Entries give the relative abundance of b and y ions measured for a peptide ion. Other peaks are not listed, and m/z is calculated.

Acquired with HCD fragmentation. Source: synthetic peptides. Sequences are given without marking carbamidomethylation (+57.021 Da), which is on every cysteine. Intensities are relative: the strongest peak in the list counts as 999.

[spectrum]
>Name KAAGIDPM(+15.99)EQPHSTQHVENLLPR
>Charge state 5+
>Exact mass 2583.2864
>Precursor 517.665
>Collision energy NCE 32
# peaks
(110.071, 710) <imm H>
(175.119, 205) <y1>
(200.139, 90) <b2>
(271.176, 121) <b3>
(272.172, 361) <y2>
(328.198, 402) <b4>
(385.256, 244) <y3>
(441.282, 743) <b5>
(489.280, 114) <y8^2>
(498.340, 169) <y4>
(509.939, 156) <y13^3>
(556.309, 999) <b6>
(595.639, 72) <y15^3>
(612.383, 369) <y5>
(644.651, 169) <y16^3>
(647.349, 280) <y11^2>
(677.002, 582) <y17^3>
(715.879, 79) <y12^2>
(741.425, 761) <y6>
(764.405, 624) <y13^2>
(840.494, 249) <y7>
(892.956, 116) <y15^2>
(966.473, 80) <y16^2>
(977.553, 99) <y8>

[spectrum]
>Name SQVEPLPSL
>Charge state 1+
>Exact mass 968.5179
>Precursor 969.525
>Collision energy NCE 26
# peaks
(216.098, 123) <b2>
(219.134, 7) <y2>
(315.166, 149) <b3>
(316.187, 834) <y3>
(429.271, 35) <y4>
(444.209, 363) <b4>
(526.324, 999) <y5>
(541.262, 142) <b5>
(654.346, 804) <b6>
(655.366, 122) <y6>
(751.398, 33) <b7>
(754.435, 43) <y7>
(838.430, 56) <b8>

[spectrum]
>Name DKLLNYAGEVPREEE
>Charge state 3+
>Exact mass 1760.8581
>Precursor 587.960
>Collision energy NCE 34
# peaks
(148.060, 98) <y1>
(244.129, 46) <b2>
(277.103, 2) <y2>
(292.674, 19) <b5^2>
(330.153, 171) <y5^2>
(357.213, 47) <b3>
(374.205, 27) <b6^2>
(379.688, 30) <y6^2>
(409.724, 13) <b7^2>
(438.235, 6) <b8^2>
(470.297, 62) <b4>
(502.756, 4) <b9^2>
(562.247, 30) <y4>
(584.340, 107) <b5>
(659.299, 999) <y5>
(743.388, 4) <b13^2>
(747.404, 97) <b6>
(758.368, 153) <y6>
(807.910, 5) <b14^2>
(818.441, 27) <b7>
(875.462, 37) <b8>
(887.411, 38) <y7>
(944.432, 280) <y8>
(1004.505, 92) <b9>
(1015.469, 36) <y9>
(1103.573, 4) <b10>

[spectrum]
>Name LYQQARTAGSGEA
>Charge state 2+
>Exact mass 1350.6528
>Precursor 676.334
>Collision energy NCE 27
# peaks
(219.098, 196) <y2>
(276.119, 165) <y3>
(277.155, 663) <b2>
(363.151, 126) <y4>
(405.213, 384) <b3>
(420.173, 240) <y5>
(491.210, 158) <y6>
(533.272, 101) <b4>
(538.260, 428) <y11^2>
(567.289, 210) <b11^2>
(592.257, 119) <y7>
(604.309, 107) <b5>
(619.792, 91) <y12^2>
(631.810, 661) <b12^2>
(748.358, 395) <y8>
(760.410, 201) <b6>
(819.396, 556) <y9>
(861.458, 124) <b7>
(932.495, 438) <b8>
(947.454, 704) <y10>
(989.516, 252) <b9>
(1075.513, 999) <y11>
(1133.570, 292) <b11>
(1238.576, 113) <y12>

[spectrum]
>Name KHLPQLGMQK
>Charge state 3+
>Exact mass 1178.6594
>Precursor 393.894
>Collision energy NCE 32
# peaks
(147.113, 474) <y1>
(190.126, 16) <b3^2>
(203.610, 14) <y3^2>
(232.120, 21) <y4^2>
(238.653, 96) <b4^2>
(266.161, 262) <b2>
(275.171, 282) <y2>
(302.682, 35) <b5^2>
(379.245, 533) <b3>
(387.735, 39) <b7^2>
(401.218, 109) <y7^2>
(406.212, 180) <y3>
(453.255, 13) <b8^2>
(457.760, 21) <y8^2>
(463.233, 999) <y4>
(476.298, 31) <b4>
(517.284, 15) <b9^2>
(526.289, 93) <y9^2>
(576.317, 458) <y5>
(604.357, 176) <b5>
(704.376, 51) <y6>
(774.462, 45) <b7>
(801.429, 35) <y7>

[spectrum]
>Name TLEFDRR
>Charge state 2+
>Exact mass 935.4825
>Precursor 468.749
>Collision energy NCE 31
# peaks
(175.119, 787) <y1>
(215.139, 822) <b2>
(297.161, 571) <y4^2>
(331.220, 999) <y2>
(344.182, 290) <b3>
(361.683, 265) <y5^2>
(418.225, 469) <y6^2>
(446.247, 71) <y3>
(491.250, 26) <b4>
(593.315, 113) <y4>
(606.277, 154) <b5>
(722.358, 246) <y5>
(762.378, 123) <b6>
(835.442, 11) <y6>